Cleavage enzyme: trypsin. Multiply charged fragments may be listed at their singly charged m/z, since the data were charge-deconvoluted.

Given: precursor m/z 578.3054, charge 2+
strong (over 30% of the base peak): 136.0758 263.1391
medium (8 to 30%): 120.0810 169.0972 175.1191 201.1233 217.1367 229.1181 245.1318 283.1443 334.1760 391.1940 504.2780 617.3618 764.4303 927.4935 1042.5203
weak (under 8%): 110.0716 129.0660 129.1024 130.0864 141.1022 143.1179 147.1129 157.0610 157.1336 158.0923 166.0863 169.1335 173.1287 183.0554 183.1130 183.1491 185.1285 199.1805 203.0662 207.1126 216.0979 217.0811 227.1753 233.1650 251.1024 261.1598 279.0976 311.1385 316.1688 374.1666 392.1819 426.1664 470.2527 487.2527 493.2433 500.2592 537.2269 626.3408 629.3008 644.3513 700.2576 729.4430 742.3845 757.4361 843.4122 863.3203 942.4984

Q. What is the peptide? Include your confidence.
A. LDYFIISER [0.99]

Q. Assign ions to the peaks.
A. 136.0758 = Imm-Y | 617.3618 = y5 | 175.1191 = y1 | 504.2780 = y4 | 764.4303 = y6 | 120.0810 = Imm-F | 927.4935 = y7 | 229.1181 = b2 | 201.1233 = a2 | 283.1443 = int. YF-CO | 1042.5203 = y8 | 391.1940 = y3 | 311.1385 = int. YF | 392.1819 = b3 | 217.0811 = int. SE | 251.1024 = int. DY-CO | 279.0976 = int. DY | 261.1598 = int. FI | 158.0923 = y1-NH3 | 426.1664 = int. DYF | 233.1650 = int. FI-CO | 199.1805 = int. II-CO | 487.2527 = y4-NH3 | 227.1753 = int. II

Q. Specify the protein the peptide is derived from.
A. DNA-(apurinic or apyrimidinic site) endonuclease (SFRICE_013335, A0A2H1W153, Spodoptera frugiperda), residues 597 to 605; the same sequence is also encoded elsewhere (other genes: 1).

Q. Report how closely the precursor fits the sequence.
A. The computed m/z is 578.3059; the error is therefore -0.8 ppm.